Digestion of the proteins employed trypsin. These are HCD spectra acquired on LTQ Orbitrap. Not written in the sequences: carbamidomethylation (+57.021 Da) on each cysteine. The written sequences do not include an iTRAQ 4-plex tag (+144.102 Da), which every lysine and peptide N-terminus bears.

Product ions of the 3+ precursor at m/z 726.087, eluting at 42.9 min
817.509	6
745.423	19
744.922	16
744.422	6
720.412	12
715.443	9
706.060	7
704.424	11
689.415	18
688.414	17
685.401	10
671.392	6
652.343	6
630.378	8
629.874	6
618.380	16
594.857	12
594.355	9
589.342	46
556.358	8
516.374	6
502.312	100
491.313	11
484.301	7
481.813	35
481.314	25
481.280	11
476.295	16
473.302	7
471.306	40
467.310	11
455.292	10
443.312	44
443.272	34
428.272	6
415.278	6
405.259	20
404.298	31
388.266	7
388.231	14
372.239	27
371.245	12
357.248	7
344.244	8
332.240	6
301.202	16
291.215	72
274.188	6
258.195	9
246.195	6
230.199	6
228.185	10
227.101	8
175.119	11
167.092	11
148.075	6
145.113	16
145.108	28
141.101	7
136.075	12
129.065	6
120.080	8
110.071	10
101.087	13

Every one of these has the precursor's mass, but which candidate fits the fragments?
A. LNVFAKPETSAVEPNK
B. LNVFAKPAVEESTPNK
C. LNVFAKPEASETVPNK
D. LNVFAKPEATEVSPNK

The answer is LNVFAKPEATEVSPNK, option D. Series b and y, matched ions: 11 for A, 10 for B, 12 for C and 15 for D.

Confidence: 0.90
Marked peaks:
  291.215 y1
  405.259 y2
  502.312 y3
  589.342 y4
  688.414 y5
  744.422 y11(2+)
  258.195 b1
  372.239 b2
  471.306 b3
  618.380 b4
  689.415 b5
  481.314 b6(2+)
  594.355 b8(2+)
  629.874 b9(2+)
  744.922 b11(2+)
  274.188 y1-NH3
  388.231 y2-NH3
  484.301 y3-H2O
  671.392 b5-H2O
  230.199 a1
  344.244 a2
  443.312 a3
  720.412 prec-NH3(3+)
  227.101 int(PE)
  491.313 int(FAK)
  120.080 F immonium
  594.857 b8(2+)+i
  630.378 b9(2+)+i
  745.423 b11(2+)+i